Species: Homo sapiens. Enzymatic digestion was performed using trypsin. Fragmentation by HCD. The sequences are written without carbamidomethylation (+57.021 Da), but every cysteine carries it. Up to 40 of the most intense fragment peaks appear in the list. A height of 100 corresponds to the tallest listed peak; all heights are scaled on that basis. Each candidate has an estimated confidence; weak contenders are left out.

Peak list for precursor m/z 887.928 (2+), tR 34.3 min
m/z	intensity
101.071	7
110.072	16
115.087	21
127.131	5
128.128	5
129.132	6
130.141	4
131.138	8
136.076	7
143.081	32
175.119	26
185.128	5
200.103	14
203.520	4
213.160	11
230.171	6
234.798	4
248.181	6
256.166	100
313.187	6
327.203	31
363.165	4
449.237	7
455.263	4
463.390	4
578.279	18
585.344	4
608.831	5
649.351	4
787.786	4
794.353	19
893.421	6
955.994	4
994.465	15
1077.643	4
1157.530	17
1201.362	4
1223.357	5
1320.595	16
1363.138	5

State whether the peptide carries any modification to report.
Yes; carbamylation on the N-terminus.

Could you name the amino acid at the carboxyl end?
Residue: arginine (R).

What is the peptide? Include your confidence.
[+43.0058]-VLAQYYTVTDEHHR
Estimated confidence: confident, 99%

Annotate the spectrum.
immonium Q 101.071 | immonium H 110.072 | a1 115.087 | immonium Y 136.076 | b1 143.081 | y1 175.119 | LA internal 185.128 | AQ internal 200.103 | b2 256.166 | LAQ internal 313.187 | b3 327.203 | AQY internal 363.165 | y3 449.237 | b4 455.263 | y4 578.279 | y6 794.353 | y7 893.421 | y8 994.465 | y9 1157.530 | y10 1320.595